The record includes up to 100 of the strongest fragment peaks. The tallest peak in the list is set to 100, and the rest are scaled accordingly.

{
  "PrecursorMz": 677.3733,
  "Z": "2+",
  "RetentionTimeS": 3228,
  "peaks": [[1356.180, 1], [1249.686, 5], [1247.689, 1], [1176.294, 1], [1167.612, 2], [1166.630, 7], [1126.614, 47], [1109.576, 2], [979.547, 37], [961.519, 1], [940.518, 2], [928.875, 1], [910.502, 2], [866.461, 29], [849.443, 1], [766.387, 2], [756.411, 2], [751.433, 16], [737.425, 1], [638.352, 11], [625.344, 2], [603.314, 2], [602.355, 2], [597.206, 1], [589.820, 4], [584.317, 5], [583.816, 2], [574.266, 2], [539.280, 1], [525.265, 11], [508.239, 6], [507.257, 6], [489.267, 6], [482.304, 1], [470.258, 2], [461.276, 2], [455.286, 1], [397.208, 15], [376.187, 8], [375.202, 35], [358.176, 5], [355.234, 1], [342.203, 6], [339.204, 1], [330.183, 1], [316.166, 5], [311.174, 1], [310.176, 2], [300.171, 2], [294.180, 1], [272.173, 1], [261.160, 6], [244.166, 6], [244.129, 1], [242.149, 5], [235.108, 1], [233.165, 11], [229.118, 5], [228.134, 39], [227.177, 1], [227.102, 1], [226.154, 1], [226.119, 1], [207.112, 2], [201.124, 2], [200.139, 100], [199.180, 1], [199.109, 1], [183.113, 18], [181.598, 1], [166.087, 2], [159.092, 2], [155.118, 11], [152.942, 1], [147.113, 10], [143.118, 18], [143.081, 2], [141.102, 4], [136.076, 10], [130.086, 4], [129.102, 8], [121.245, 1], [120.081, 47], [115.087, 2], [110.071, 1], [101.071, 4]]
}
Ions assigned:
147.113	y1 +K
310.176	y2 +Y
397.208	y3 +S
525.265	y4 +Q
638.352	y5 +L
751.433	y6 +L
866.461	y7 +D
979.547	y8 +L
1126.614	y9 +F
228.134	b2 +NL
375.202	b3 +F
603.314	b5 +LD
129.102	y1-H2O
130.086	y1-NH3
507.257	y4-H2O
508.239	y4-NH3
358.176	b3-NH3
940.518	b8-NH3
200.139	a2
199.180	int LL-CO
201.124	int LD-CO
227.177	int LL
229.118	int LD
233.165	int LF-CO
242.149	int LQ
261.160	int LF
342.203	int LDL
355.234	int LLQ
376.187	int FLD
455.286	int LDLL
470.258	int DLLQ
489.267	int LFLD
101.071	immonium Q
120.081	immonium F
136.076	immonium Y
Best hit: NLFLDLLQSYK
Confidence: near certain
Chemical formula: C64H100N14O18
Theoretical neutral mass: 1352.7340 Da
Precursor mass error: -1.4 ppm
Bond coverage: 9 of 10
Organism: Homo sapiens
Residues whose order the peaks leave open: N1-L2

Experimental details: The analysed material came from Homo sapiens. Conditions of this sample: run type: fraction series; strain: MHCC97H; material: cells; health: hepatocellular carcinoma; method: Q Exactive, data-dependent LC-MS/MS; fraction: fraction 20. The method of fragmentation was HCD.